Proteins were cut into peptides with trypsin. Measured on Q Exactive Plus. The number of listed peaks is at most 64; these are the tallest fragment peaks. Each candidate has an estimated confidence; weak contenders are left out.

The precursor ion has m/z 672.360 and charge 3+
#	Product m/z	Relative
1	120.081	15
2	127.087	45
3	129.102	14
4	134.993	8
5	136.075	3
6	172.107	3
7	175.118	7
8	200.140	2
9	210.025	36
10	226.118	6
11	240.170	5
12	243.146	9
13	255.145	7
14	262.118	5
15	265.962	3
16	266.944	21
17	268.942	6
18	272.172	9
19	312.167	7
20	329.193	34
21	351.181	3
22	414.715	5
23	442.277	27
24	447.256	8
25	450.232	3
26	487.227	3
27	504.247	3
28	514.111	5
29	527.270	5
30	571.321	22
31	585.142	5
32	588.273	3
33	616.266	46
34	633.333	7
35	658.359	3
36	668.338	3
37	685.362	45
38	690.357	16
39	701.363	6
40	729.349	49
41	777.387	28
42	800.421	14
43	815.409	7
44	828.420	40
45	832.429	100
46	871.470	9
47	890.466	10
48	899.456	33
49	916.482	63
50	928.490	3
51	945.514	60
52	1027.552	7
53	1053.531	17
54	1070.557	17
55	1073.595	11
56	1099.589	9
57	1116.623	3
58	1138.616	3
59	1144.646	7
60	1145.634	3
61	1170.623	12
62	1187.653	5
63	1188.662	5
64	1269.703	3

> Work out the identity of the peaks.
120.08 = Imm-F, 175.12 = y1, 243.15 = internal AK(carb), 255.15 = y2-NH3, 262.12 = internal FN, 272.17 = y2, 312.17 = y3-NH3, 329.19 = y3, 414.72 = b7^2, 442.28 = y4, 450.23 = b8^2, 487.23 = b4, 504.25 = internal LFNE, 527.27 = b9-NH3^2, 571.32 = y5, 588.27 = a5, 616.27 = b5, 668.34 = y6-NH3, 685.36 = y6, 729.35 = b6, 800.42 = a7, 815.41 = y7-NH3, 828.42 = b7, 832.43 = y7, 899.46 = b8, 928.49 = y8-NH3, 945.51 = y8, 1053.53 = b9-NH3, 1070.56 = b9, 1099.59 = y9-NH3, 1116.62 = y9, 1170.62 = y10-NH3, 1187.65 = y10, 1188.66 = y10 M+1, 1269.70 = y11-NH3

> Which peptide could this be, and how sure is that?
TRDNEIVAK(carb)LFNELGPR
Conf.: 90%

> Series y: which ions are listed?
y1, y2, y3, y4, y5, y6, y7, y8, y9 and y10.